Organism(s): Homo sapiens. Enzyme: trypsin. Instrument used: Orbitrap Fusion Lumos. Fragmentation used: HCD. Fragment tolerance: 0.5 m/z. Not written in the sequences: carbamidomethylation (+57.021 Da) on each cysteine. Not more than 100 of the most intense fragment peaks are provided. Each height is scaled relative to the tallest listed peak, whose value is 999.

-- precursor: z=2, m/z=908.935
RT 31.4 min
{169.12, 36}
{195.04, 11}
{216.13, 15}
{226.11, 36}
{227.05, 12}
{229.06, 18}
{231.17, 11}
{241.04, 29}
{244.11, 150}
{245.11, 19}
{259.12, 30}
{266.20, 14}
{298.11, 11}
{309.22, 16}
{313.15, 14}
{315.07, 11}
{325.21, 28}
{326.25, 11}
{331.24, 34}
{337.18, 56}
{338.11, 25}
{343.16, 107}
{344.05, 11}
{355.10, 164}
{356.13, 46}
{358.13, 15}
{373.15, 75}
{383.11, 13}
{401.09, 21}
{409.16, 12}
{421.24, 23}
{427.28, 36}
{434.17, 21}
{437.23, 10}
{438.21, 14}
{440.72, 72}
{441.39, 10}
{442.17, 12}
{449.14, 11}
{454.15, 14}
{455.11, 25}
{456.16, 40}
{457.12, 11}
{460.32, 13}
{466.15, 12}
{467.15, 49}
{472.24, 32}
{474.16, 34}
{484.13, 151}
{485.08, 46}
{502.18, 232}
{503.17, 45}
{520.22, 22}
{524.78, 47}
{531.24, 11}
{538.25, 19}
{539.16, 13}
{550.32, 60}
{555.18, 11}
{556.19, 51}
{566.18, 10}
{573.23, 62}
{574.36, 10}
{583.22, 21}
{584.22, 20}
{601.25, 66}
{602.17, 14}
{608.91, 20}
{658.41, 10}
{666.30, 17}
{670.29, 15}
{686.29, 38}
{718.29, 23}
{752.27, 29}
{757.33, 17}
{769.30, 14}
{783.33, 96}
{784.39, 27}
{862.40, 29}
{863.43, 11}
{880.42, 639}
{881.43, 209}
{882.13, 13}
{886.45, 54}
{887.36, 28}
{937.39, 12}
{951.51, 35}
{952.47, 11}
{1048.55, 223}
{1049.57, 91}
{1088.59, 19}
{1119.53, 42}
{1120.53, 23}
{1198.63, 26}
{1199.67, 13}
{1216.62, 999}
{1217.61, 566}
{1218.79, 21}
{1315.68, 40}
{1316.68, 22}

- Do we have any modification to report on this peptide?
  Negative.

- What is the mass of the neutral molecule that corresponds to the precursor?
  The neutral mass is 1815.855 Da, from (m/z − 1.00728) × 2.

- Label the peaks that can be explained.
    241.04 b2-18
  259.12 b2
  331.24 y3
  355.10 b3-18
  373.15 b3
  440.72 y8(2+)
  474.16 a4
  484.13 b4-18
  502.18 b4
  503.17 b4+i
  524.78 y10(2+)
  573.23 a5
  583.22 b5-18
  601.25 b5
  602.17 b5+i
  686.29 y6
  752.27 b7-17
  783.33 y7
  784.39 y7+i
  862.40 y8-18
  880.42 y8
  881.43 y8+i
  951.51 y9
  952.47 y9+i
  1048.55 y10
  1049.57 y10+i
  1119.53 y11
  1120.53 y11+i
  1198.63 y12-18
  1216.62 y12
  1217.61 y12+i
  1315.68 y13
  1316.68 y13+i

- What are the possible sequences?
  EENEVPAPAPPPEEPSK
Confidence: fairly high

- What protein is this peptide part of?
  Myosin-binding protein C, slow-type (MYBPC1, Q00872), residues 8 to 24.

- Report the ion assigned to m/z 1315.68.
  That's y13 at m/z 1315.68, in other words the last 13 residues (VPAPAPPPEEPSK), charge 1+.

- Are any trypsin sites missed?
  No missed cleavages.

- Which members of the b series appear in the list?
  b2, b3, b4 and b5.